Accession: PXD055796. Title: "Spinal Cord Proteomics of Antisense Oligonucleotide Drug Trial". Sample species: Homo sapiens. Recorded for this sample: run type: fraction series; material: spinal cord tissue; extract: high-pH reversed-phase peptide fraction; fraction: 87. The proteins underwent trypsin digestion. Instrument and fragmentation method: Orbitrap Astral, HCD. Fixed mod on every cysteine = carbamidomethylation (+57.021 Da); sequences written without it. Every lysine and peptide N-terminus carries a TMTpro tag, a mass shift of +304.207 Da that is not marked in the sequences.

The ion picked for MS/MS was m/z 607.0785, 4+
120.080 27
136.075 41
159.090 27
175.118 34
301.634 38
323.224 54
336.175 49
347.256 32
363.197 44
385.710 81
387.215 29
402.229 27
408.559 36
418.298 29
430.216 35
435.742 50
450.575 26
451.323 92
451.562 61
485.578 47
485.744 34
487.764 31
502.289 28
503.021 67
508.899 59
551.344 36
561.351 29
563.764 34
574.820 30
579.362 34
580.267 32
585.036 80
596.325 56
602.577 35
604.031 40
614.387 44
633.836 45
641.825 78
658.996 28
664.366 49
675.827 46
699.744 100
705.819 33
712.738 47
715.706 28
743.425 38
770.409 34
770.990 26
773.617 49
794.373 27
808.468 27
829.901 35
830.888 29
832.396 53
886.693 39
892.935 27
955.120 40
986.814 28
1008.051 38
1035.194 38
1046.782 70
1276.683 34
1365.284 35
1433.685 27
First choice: HNDVVPTM[+15.9949]AQGVLEYK
Est. probability: 45%
Other candidates: HNDVVPTM[+15.9949]AQGVIEYK 45%
The sequence fits with Ile and with Leu.
Observed mass: 2424.285 Da
Annotated peaks for the first candidate: 451.323 y1; 614.387 y2; 743.425 y3; 336.175 b3^2; 770.409 b4; 385.710 b4^2; 602.577 prec-18^4; 136.075 Imm-Y